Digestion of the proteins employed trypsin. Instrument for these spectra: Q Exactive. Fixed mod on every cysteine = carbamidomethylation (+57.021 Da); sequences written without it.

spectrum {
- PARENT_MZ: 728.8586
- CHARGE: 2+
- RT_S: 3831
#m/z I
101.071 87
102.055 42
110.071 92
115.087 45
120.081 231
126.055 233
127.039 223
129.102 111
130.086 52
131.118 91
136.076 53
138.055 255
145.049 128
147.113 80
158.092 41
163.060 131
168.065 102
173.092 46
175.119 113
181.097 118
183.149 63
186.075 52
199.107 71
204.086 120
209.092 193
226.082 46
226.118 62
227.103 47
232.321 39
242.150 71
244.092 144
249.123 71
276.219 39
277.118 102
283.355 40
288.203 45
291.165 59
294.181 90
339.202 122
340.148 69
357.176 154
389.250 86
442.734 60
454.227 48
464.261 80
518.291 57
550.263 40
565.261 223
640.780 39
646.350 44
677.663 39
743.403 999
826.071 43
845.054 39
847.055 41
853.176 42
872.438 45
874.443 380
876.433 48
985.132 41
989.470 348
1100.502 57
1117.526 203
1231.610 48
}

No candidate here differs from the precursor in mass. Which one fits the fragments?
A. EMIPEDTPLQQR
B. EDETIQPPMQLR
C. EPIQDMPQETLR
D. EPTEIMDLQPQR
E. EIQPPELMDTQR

C, that is, EPIQDMPQETLR.

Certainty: 99%
Matched peaks: imm(Q) 101.071, a1 102.055, y1-NH3 158.092, y1 175.119, a2 199.107, b2-H2O 209.092, internal PQ 226.118, b2 227.103, internal IQ 242.150, internal QD 244.092, y2 288.203, internal PIQ 339.202, internal IQD 357.176, y3 389.250, internal PIQD 454.227, y4 518.291, y9-H2O++ 550.263, b5-H2O 565.261, y5 646.350, y6 743.403, y7 874.443, y8 989.470, y9-NH3 1100.502, y9 1117.526